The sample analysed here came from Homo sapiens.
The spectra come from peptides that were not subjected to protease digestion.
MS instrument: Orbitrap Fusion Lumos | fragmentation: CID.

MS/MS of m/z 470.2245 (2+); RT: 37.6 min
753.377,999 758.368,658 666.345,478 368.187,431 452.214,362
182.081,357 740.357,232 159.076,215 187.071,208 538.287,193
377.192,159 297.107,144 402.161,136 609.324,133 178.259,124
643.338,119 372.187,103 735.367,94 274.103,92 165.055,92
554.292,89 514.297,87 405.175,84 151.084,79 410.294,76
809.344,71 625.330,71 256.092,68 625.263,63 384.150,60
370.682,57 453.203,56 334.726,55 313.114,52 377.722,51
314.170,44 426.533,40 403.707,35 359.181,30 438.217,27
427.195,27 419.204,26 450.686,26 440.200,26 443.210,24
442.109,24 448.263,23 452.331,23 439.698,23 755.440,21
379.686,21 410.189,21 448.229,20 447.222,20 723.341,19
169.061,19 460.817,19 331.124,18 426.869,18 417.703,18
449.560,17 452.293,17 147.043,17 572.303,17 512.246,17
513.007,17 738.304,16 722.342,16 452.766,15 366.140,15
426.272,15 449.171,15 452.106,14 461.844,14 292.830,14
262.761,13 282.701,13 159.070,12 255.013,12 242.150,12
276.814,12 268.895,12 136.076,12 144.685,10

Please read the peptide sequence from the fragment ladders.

Since the precursor at m/z 470.2245 has charge 2+, its neutral mass is 938.434 Da.

y series, read from the C-terminus, starting from water plus a proton (19.018):
y1 182.081: +163.063 = Y
y2 297.107: +115.026 = D
y3 410.189: +113.082 = L/I
y4 538.287: +128.098 = K
y5 609.324: +71.037 = A
y6 666.345: +57.021 = G
y7 753.377: +87.032 = S
From the final y ion to the whole peptide (MH+): 186.06 = a gap that may be W, or A + D, or E + G (this step gives no order)

b ions, from the N-terminus, starting at a proton (1.007):
b(n) 187.071: +186.064 = a gap that may be W, or A + D, or E + G (this step gives no order)
b(n) 274.103: +87.032 = S
b(n) 331.124: +57.021 = G
b(n) 402.161: +71.037 = A
b(n) 643.338: +241.177 = a gap that may be K + L/I (this step gives no order)
b(n) 758.368: +115.030 = D
Last b ion to whole peptide (MH+, less water): 163.06 = Y

From these steps alone: [gap 186.064]SGAKLDY. Mass does not tell L from I, so L stands for either.

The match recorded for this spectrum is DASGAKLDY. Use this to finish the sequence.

The gap of 186.064 is DA, calculated 186.064.
Whole peptide: calculated 938.435 Da, measured 938.434.

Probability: 0.99
Marked peaks: 136.076 (immonium Y); 159.076 (a2); 169.061 (b2-H2O); 182.081 (y1); 187.071 (b2); 256.092 (b3-H2O); 274.103 (b3); 297.107 (y2); 313.114 (b4-H2O); 331.124 (b4); 368.187 (y7-H2O²⁺); 370.682 (b8-H2O²⁺); 377.192 (y7²⁺); 379.686 (b8²⁺); 384.150 (b5-H2O); 402.161 (b5); 403.707 (y8-H2O²⁺); 410.189 (y3); 512.246 (b6-H2O); 538.287 (y4); 609.324 (y5); 625.330 (b7-H2O); 643.338 (b7); 666.345 (y6); 735.367 (y7-H2O); 740.357 (b8-H2O); 753.377 (y7); 758.368 (b8)